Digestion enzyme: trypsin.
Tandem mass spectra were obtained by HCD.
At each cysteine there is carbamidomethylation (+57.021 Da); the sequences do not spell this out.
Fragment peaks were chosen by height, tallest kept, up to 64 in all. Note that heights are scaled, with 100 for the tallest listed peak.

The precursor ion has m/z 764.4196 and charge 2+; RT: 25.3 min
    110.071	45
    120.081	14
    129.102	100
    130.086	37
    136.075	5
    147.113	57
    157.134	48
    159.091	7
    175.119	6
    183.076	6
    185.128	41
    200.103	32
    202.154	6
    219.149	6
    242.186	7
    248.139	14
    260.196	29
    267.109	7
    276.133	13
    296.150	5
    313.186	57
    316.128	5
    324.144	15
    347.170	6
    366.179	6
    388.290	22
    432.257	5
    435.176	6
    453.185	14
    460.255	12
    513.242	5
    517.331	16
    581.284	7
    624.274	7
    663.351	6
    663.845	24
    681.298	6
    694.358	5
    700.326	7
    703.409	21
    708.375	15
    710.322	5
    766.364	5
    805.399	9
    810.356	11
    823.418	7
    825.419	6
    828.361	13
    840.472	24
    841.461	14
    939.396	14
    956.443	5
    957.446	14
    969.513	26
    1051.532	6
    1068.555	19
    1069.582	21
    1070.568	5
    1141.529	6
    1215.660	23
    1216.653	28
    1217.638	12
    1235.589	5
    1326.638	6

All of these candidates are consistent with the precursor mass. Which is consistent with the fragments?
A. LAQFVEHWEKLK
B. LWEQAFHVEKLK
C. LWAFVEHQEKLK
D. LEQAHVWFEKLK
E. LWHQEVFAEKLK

A (LAQFVEHWEKLK).

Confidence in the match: 95%
Alternatives: LAQFVEHWKELK	5%
Explained peaks (top candidate):
* 147.113 = y1
* 260.196 = y2
* 388.290 = y3
* 517.331 = y4
* 703.409 = y5
* 840.472 = y6
* 969.513 = y7
* 1215.660 = y9
* 185.128 = b2
* 313.186 = b3
* 460.255 = b4
* 825.419 = b7
* 129.102 = y1-H2O
* 130.086 = y1-NH3
* 242.186 = y2-H2O
* 663.351 = y10-H2O++
* 663.845 = y10-NH3++
* 157.134 = a2
* 432.257 = a4
* 200.103 = internal AQ
* 248.139 = internal QF-CO
* 267.109 = internal EH
* 276.133 = internal QF
* 296.150 = internal HW-CO
* 316.128 = internal WE
* 324.144 = internal HW
* 347.170 = internal AQF
* 366.179 = internal VEH
* 435.176 = internal EHW-H2O
* 453.185 = internal EHW
* 513.242 = internal FVEH
* 581.284 = internal HWEK
* 110.071 = imm(H)
* 120.081 = imm(F)
* 159.091 = imm(W)
* 1216.653 = y9 M+1